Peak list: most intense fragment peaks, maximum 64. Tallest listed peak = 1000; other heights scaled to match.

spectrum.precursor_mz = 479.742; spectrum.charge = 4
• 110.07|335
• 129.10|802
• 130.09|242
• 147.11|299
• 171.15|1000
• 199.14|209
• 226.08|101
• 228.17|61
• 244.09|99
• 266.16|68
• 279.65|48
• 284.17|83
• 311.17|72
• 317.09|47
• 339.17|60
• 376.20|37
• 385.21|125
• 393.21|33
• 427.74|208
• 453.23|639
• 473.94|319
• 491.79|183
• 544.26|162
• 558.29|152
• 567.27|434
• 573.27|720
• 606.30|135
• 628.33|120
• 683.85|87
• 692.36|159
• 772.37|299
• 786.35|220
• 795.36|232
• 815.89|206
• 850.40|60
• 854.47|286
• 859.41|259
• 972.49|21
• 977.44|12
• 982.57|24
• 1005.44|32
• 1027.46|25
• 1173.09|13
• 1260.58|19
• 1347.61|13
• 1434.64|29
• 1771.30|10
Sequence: VVSSC[Carbamidomethyl]QEKREPQGFHK, very strong, 99%
Theoretical neutral mass: 1914.9370 Da
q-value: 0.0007
Protein match: Cation-independent mannose-6-phosphate receptor (IGF2R, P11717)
Species: Homo sapiens
Precursor neutral mass: 1914.939 Da
Annotated peaks:
| m/z | ion |
|---|---|
| 110.07 | Imm-H |
| 129.10 | y1-H2O |
| 130.09 | y1-NH3 |
| 147.11 | y1 |
| 171.15 | a2 |
| 199.14 | b2 |
| 266.16 | y2-H2O |
| 284.17 | y2 |
| 544.26 | y13^3 |
| 567.27 | int(PQGFH) |
| 573.27 | y14^3 |
| 606.30 | y15^3 |
| 628.33 | y10^2 |
| 683.85 | y11-NH3^2 |
| 692.36 | y11^2 |
| 772.37 | y12^2 |
| 815.89 | y13^2 |
| 850.40 | y14-H2O^2 |
| 859.41 | y14^2 |

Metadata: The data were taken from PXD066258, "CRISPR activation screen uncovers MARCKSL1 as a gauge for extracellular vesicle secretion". Organism(s): Homo sapiens. The digesting enzyme was trypsin. The fragments were produced by HCD.